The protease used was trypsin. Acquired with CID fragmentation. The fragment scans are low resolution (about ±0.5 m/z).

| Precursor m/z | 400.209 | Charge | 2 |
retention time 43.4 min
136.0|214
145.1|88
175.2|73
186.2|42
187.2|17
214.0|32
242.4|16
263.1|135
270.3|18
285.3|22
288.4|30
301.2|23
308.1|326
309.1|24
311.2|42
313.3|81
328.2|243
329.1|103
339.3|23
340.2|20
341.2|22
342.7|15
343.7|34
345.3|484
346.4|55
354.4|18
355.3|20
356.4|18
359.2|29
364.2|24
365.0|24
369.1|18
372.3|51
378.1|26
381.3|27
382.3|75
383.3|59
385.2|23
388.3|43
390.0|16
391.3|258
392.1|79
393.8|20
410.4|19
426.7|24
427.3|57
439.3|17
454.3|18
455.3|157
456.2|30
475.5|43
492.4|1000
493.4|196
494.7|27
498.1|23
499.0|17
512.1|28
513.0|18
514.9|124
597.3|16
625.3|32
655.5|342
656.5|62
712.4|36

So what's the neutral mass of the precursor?
By the relation M = (m/z − 1.00728) × 2, M is 798.403 Da.

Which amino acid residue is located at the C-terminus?
Arginine (R)

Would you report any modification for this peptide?
No modifications to list.

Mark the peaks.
{"y4": 492.4, "y3": 345.3, "y5": 655.5, "b3": 308.1, "prec-18(2+)": 391.3, "y3-17 or y5(2+)": 328.2, "imm(Y)": 136.0, "y4 13C": 493.4, "b4": 455.3, "b2": 145.1, "y1": 175.2, "y5 13C": 656.5, "y6": 712.4, "b6": 625.3, "b4 13C": 456.2, "y2": 288.4}

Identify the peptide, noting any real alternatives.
{"SGYFGLR": 0.99}